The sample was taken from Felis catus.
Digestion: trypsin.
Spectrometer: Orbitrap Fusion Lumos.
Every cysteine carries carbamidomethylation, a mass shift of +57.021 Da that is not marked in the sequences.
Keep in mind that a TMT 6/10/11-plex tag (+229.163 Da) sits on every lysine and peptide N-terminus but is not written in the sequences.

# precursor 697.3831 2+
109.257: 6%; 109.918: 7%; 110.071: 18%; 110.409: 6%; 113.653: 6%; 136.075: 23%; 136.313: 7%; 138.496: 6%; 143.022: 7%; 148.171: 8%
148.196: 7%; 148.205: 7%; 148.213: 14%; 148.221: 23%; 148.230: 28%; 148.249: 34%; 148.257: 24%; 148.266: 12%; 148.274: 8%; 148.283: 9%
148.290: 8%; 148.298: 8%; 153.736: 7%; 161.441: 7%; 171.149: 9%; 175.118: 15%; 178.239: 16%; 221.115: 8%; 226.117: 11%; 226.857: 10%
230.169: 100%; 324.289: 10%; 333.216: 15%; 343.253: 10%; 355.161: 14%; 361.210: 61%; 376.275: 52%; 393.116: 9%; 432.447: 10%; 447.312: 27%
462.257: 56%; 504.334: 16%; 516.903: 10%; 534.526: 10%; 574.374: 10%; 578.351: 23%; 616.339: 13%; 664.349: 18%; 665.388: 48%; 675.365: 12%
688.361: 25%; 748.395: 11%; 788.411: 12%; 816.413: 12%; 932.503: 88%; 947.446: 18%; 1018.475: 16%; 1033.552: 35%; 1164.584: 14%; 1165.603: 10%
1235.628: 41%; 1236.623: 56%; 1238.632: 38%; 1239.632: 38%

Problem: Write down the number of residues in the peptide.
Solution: It contains 8 residues.

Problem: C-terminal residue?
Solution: K (lysine).

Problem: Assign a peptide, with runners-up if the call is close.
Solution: MTPEQMAK (prob. 99%)

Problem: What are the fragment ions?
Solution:
| m/z | ion |
|---|---|
| 376.275 | y1 |
| 447.312 | y2 |
| 578.351 | y3 |
| 932.503 | y6 |
| 1033.552 | y7 |
| 361.210 | b1 |
| 462.257 | b2 |
| 816.413 | b5 |
| 947.446 | b6 |
| 333.216 | a1 |
| 788.411 | a5 |
| 355.161 | internal PEQ |
| 230.169 | tag ion |

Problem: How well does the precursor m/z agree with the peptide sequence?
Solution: That is an error of +0.4 ppm, since the calculated m/z is 697.3828.